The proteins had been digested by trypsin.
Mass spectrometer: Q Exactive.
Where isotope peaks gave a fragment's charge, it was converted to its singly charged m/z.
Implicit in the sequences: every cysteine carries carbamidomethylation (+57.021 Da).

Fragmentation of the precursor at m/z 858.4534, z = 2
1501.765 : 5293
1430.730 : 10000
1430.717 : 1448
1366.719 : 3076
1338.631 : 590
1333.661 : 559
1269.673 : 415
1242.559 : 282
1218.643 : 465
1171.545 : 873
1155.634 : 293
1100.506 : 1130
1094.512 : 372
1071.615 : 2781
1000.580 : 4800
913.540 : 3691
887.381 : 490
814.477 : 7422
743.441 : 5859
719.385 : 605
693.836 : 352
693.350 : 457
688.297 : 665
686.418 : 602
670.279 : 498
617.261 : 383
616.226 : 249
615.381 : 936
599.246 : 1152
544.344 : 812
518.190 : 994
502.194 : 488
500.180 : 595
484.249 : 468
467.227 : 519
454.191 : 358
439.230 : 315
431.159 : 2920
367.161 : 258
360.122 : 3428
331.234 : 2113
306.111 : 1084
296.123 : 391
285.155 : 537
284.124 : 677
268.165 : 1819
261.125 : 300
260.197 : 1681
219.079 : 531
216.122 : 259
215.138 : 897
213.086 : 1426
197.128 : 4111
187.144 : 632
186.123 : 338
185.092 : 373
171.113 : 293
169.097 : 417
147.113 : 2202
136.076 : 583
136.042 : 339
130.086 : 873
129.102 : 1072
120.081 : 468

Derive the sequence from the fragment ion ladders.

Since the precursor at m/z 858.4534 has charge 2+, its neutral mass is 1714.892 Da.

y-ion series, C-terminus onward, starting at 19.018 (water plus a proton):
y1 147.113: +128.095 = K
y2 260.197: +113.084 = L/I
y3 331.234: +71.037 = A
y5 544.344: +213.110 = a gap that fits G + R, or N + V (order open)
y6 615.381: +71.037 = A
y7 686.418: +71.037 = A
y8 743.441: +57.023 = G
y9 814.477: +71.036 = A
y10 913.540: +99.063 = V
y11 1000.580: +87.040 = S
y12 1071.615: +71.035 = A
y13 1218.643: +147.028 = M(+15.99)
y15 1430.730: +212.087 = a gap that fits D + P (order open)
y16 1501.765: +71.035 = A
Taking the last y ion from MH+ leaves 214.13 = a gap that fits L/I + T (order open)

So far the sequence reads [214.13]A[212.087]M[+15.9949]ASVAGAA[213.110]ALK, with masses in place of the unread parts. Read L as L or I.

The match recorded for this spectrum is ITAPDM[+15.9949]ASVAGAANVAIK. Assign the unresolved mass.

214.13 Da is IT, whose residues add up to 214.132.
212.087 Da is PD, whose residues add up to 212.080.
213.110 Da is NV, whose residues add up to 213.111.
The whole peptide comes to 1714.892 Da, against 1714.892 measured.

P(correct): 99%
Labelled peaks: {"129.102": "y1-H2O", "130.086": "y1-NH3", "147.113": "y1", "169.097": "internal AP", "171.113": "internal VA", "185.092": "internal PD-CO", "187.144": "a2", "197.128": "b2-H2O", "213.086": "internal PD", "215.138": "b2", "219.079": "internal M[+15.9949]A", "260.197": "y2", "268.165": "b3-H2O", "284.124": "internal APD", "285.155": "internal ANV", "306.111": "internal M[+15.9949]AS", "331.234": "y3", "360.122": "internal PDM[+15.9949]", "431.159": "internal APDM[+15.9949]", "518.190": "internal PDM[+15.9949]AS", "544.344": "y5", "615.381": "y6", "617.261": "internal PDM[+15.9949]ASV", "686.418": "y7", "743.441": "y8", "814.477": "y9", "913.540": "y10", "1000.580": "y11", "1071.615": "y12", "1218.643": "y13", "1269.673": "y14-CH4SO", "1430.730": "y15", "1501.765": "y16"}